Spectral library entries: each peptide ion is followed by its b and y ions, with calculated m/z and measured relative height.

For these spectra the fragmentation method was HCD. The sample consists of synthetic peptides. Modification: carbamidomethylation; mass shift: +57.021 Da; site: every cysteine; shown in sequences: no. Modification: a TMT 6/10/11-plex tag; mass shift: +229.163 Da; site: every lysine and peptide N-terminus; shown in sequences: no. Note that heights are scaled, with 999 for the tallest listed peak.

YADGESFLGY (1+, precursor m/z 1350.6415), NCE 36
239.103 10 y2
393.234 539 b1
464.271 270 b2
579.298 999 b3
636.319 220 b4
765.362 559 b5
852.394 480 b6
999.462 170 b7
1112.546 50 b8
1169.568 20 b9

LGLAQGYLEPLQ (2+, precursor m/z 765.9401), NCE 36
147.076 999 y1
260.160 509 y2
343.254 150 b1
357.213 929 y3
400.276 120 b2
486.256 30 y4
513.360 310 b3
584.397 380 b4
712.456 360 b5
769.477 639 b6
932.540 789 b7
1045.624 420 b8
1174.667 589 b9
1271.720 20 b10
1384.804 20 b11

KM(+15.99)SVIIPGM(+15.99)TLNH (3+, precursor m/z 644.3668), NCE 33
156.077 999 y1
270.120 330 y2
294.218 30 b1++
367.735 20 b2++
383.204 40 y3
393.184 30 y7++
411.251 40 b3++
460.786 180 b4++
484.251 40 y4
517.328 470 b5++
573.870 709 b6++
587.428 50 b1
631.287 30 y5
650.907 200 b8++
724.424 60 b9++
774.948 80 b10++
785.361 80 y7
831.490 20 b11++
920.564 40 b4
1033.648 80 b5
1146.732 170 b6

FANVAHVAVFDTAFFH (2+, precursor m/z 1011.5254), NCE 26
156.077 999 y1
303.145 739 y2
377.239 120 b1
450.214 260 y3
520.298 190 b8++
521.251 120 y4
569.832 260 b9++
622.298 350 y5
661.387 230 b4
700.880 230 b11++
732.424 220 b5
737.325 170 y6
751.404 270 b12++
786.922 649 b13++
860.456 909 b14++
869.483 350 b6
884.394 250 y7
933.991 519 b15++
968.552 400 b7
1039.589 160 b8
1138.657 280 b9
1400.752 230 b11
1719.906 120 b14

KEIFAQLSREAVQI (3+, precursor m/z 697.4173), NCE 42
132.102 60 y1
260.160 30 y2
294.218 130 b1++
358.739 999 b2++
415.281 340 b3++
488.815 320 b4++
524.334 270 b5++
587.428 60 b1
588.363 509 b6++
644.905 210 b7++
688.421 90 b8++
715.410 40 y6
716.471 100 b2
766.472 50 b9++
802.442 110 y7
829.555 40 b3
830.993 90 b10++
866.512 110 b11++
915.526 100 y8
916.046 20 b12++
976.623 40 b4
1043.584 70 y9
1047.660 50 b5
1114.621 110 y10
1175.719 30 b6
1261.690 120 y11
1374.774 30 y12
1503.817 30 y13

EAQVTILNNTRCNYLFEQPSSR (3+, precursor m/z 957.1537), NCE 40
175.119 979 y1
349.183 130 y3
359.213 779 b1
430.250 490 b2
446.236 659 y4
558.308 999 b3
574.294 549 y5
657.377 450 b4
703.337 200 y6
735.417 190 b11++
758.425 789 b5
850.405 340 y7
871.509 559 b6
872.454 430 b13++
953.986 220 b14++
963.489 300 y8
1010.528 180 b15++
1126.553 290 y9
1148.583 180 b17++
1156.576 140 y19++
1212.613 270 b18++
1256.124 360 y21++
1400.626 280 y11

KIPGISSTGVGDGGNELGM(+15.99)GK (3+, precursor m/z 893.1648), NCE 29
294.218 140 b1++
319.181 20 y4++
350.760 260 b2++
376.276 180 y1
427.797 170 b4++
433.297 500 y2
484.339 270 b5++
527.855 340 b6++
571.371 250 b7++
580.333 150 y3
587.428 539 b1
621.895 350 b8++
637.354 629 y4
640.311 40 y11++
650.405 999 b9++
699.940 509 b10++
700.512 539 b2
728.450 200 b11++
750.438 280 y5
785.964 629 b12++
814.475 120 b13++
842.985 130 b14++
854.586 100 b4
879.481 100 y6
900.007 190 b15++
964.528 340 b16++
967.670 160 b5
989.491 30 y19++
993.524 40 y7
1021.070 150 b17++
1049.581 60 b18++
1050.545 90 y8
1054.703 170 b6
1107.567 220 y9
1141.734 110 b7
1222.594 60 y10
1242.782 100 b8
1279.615 280 y11
1299.804 180 b9
1398.872 170 b10
1435.705 60 y13
1570.921 60 b12

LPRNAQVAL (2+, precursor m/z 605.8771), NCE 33
132.102 100 y1
203.139 250 y2
302.207 30 y3
343.254 559 b1
355.729 100 b4++
391.248 140 b5++
455.277 549 b6++
504.811 729 b7++
540.330 999 b8++
596.408 10 b3
781.488 20 b5
868.500 400 y8
909.547 90 b6
1008.615 60 b7
1079.652 20 b8

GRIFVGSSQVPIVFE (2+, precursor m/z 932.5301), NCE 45
148.060 160 y1
287.192 70 b1
295.129 350 y2
443.293 200 b2
473.787 130 b7++
517.303 300 b8++
556.377 40 b3
581.333 999 b9++
630.867 90 b10++
679.393 20 b11++
703.445 60 b4
802.514 40 b5
859.535 40 b6
946.567 50 b7
1033.599 200 b8
1161.658 200 b9
1260.726 20 b10

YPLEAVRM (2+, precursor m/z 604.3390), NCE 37
150.058 30 y1
306.159 50 y2
393.234 809 b1
405.228 30 y3
408.226 20 y7++
476.265 310 y4
490.286 50 b2
529.813 130 b7++
603.370 240 b3
718.392 80 y6
732.413 549 b4
803.450 480 b5
815.444 999 y7
902.518 140 b6

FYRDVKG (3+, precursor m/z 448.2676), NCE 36
348.705 119 b3++
377.239 488 b1
406.219 725 b4++
433.297 999 y2
483.782 166 y6++
532.366 606 y3
540.302 511 b2
647.393 511 y4
811.430 83 b4
910.498 190 b5